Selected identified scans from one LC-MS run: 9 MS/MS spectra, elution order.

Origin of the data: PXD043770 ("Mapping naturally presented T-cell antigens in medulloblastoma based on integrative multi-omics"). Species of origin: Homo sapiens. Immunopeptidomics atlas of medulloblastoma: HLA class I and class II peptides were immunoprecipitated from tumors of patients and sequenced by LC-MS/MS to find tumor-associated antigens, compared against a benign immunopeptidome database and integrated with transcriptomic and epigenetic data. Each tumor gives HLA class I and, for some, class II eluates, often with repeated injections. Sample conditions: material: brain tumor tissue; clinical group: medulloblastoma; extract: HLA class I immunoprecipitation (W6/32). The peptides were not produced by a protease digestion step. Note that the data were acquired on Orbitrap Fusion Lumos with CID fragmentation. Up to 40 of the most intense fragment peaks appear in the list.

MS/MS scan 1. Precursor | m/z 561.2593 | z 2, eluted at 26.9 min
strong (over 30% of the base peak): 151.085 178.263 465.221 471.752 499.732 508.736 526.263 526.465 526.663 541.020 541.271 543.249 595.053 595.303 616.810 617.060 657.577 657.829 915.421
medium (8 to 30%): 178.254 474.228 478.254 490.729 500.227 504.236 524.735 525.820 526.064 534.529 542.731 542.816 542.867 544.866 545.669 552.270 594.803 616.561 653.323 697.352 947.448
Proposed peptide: SSSYSKQFTS
Estimated confidence: highly likely, 90%
Mass error: +0.3 ppm; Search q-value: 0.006; Order taken from the database: S3-Y4, S5-F8
Annotated peaks:
y6: 697.352
y8: 947.448
y8++: 474.228
b8: 915.421
b9++: 508.736
y8-H2O++: 465.221
b9-H2O++: 499.732
b9-NH3++: 500.227

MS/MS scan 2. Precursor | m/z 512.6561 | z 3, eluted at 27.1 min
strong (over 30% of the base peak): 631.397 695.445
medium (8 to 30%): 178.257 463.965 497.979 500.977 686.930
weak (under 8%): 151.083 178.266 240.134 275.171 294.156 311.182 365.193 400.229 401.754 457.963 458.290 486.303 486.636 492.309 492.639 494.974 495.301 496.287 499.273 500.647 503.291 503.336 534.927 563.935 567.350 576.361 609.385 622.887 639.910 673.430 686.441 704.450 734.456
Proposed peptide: TFRIKRFLAKKQ
Estimated confidence: highly likely, 90%
Mass error: +0.3 ppm; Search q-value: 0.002; Order taken from the database: T1-R6, F7-A9
Annotated peaks:
y2: 275.171
y6: 734.456
b6++: 401.754
b9++: 567.350
b10++: 631.397
b11++: 695.445
b10-NH3++: 622.887
b11-H2O++: 686.441
b11-NH3++: 686.930

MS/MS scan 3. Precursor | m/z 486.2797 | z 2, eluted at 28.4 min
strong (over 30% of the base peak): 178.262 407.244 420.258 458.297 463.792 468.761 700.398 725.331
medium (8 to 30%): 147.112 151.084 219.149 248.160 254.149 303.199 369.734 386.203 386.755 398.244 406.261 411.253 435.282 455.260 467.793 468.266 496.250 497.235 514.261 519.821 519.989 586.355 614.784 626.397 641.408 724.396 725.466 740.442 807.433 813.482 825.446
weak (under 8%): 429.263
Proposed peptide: GTLNQPLTK
Estimated confidence: almost certain, 99%
Mass error: +0.1 ppm; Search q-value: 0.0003; Order taken from the database: G1-T2, P6-L7
Annotated peaks:
y1: 147.112
y2: 248.160
y4: 458.297
y5: 586.355
y6: 700.398
y7: 813.482
y7++: 407.244
b4: 386.203
b5: 514.261
b7: 724.396
b8: 825.446
b3-H2O: 254.149
b5-H2O: 496.250
b5-NH3: 497.235
b8-H2O: 807.433

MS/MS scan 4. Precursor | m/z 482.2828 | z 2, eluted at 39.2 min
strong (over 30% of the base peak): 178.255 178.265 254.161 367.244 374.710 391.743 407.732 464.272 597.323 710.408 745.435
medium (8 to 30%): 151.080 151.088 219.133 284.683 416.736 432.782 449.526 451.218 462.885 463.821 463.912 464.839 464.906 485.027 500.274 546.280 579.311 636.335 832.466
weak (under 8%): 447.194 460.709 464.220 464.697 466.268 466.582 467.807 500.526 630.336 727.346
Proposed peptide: RPLPPPSSL
Estimated confidence: highly likely, 95%
Mass error: -4.0 ppm; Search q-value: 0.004; Order taken from the database: R1-P2, P5-S7
Annotated peaks:
y2: 219.133
y5: 500.274
y6: 597.323
y7: 710.408
b2: 254.161
b3: 367.244
b7: 745.435
b8: 832.466
b8++: 416.736
y6-H2O: 579.311
b8-H2O++: 407.732

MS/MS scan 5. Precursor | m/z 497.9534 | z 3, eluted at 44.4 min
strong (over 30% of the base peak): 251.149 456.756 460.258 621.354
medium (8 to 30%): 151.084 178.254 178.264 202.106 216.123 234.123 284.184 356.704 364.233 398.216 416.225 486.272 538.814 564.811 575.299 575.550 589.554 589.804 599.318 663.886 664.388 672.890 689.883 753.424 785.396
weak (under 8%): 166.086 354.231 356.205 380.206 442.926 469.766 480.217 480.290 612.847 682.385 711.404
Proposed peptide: IHISKKWGFTKF
Estimated confidence: almost certain, 99%
Mass error: -1.0 ppm; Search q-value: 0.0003; Order taken from the database: S4-K6, G8-K11
Annotated peaks:
y1: 166.086
y5: 599.318
y6: 785.396
y9++: 564.811
y10++: 621.354
y11++: 689.883
y11+++: 460.258
b2: 251.149
b3: 364.233
b6++: 354.231
b11++: 663.886
y10-NH3++: 612.847
b11++ M+1: 664.388

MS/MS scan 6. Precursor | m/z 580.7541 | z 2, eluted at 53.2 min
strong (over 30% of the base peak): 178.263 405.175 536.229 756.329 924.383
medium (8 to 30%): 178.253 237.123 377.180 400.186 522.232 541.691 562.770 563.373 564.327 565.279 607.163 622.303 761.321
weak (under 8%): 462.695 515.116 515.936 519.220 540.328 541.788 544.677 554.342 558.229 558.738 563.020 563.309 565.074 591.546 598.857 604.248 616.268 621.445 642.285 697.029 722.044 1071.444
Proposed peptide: SGPYGGGGQYFA
Estimated confidence: highly likely, 90%
Mass error: +0.2 ppm; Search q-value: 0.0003; Order taken from the database: S1-Y4, G7-Q9
Annotated peaks:
y2: 237.123
y3: 400.186
y6: 642.285
y8: 756.329
b4: 405.175
b6: 519.220
b9: 761.321
b10: 924.383
b11: 1071.444
b7-H2O: 558.229
a4: 377.180

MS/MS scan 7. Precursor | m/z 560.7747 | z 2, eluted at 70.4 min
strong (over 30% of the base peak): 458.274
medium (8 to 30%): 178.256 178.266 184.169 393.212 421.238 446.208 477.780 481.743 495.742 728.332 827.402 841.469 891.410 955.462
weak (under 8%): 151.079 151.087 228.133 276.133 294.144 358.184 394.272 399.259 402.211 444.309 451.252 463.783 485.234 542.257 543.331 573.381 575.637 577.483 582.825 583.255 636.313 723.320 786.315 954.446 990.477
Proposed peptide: TQPGTGWVQF
Estimated confidence: almost certain, 99%
Mass error: -0.1 ppm; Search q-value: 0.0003; Order taken from the database: T1-T5
Annotated peaks:
y2: 294.144
y3: 393.212
y5: 636.313
b5: 485.234
b6: 542.257
b7: 728.332
b8: 827.402
b9: 955.462
y2-H2O: 276.133

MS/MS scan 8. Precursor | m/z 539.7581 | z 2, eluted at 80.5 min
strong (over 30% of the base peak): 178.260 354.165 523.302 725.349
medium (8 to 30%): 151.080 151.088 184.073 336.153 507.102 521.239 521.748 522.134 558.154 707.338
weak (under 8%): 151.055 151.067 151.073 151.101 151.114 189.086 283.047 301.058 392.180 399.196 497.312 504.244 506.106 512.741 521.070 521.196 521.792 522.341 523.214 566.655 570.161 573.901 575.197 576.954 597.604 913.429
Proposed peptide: EYVFSVSTF
Estimated confidence: highly likely, 90%
Mass error: -0.2 ppm; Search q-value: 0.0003; Order taken from the database: E1-V3, F4-V6, S7-T8
Annotated peaks:
y3: 354.165
b3: 392.180
b6: 725.349
b8: 913.429
y3-H2O: 336.153
b4-H2O: 521.239
b6-H2O: 707.338
int(ST): 189.086

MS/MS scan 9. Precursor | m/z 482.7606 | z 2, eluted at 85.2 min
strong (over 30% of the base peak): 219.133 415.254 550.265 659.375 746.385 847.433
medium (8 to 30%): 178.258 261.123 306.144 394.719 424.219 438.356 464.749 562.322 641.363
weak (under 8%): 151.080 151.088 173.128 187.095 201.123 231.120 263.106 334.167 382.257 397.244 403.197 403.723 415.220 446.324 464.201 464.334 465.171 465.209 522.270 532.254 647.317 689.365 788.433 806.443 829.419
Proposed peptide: SAFPFPVTV
Estimated confidence: almost certain, 99%
Mass error: +0.1 ppm; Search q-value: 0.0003; Order taken from the database: S1-A2
Annotated peaks:
y2: 219.133
y4: 415.254
y5: 562.322
y6: 659.375
y7: 806.443
b3: 306.144
b4: 403.197
b5: 550.265
b6: 647.317
b7: 746.385
b8: 847.433
y2-H2O: 201.123
y4-H2O: 397.244
y6-H2O: 641.363
y7-H2O: 788.433
b5-H2O: 532.254
b8-H2O: 829.419
a5: 522.270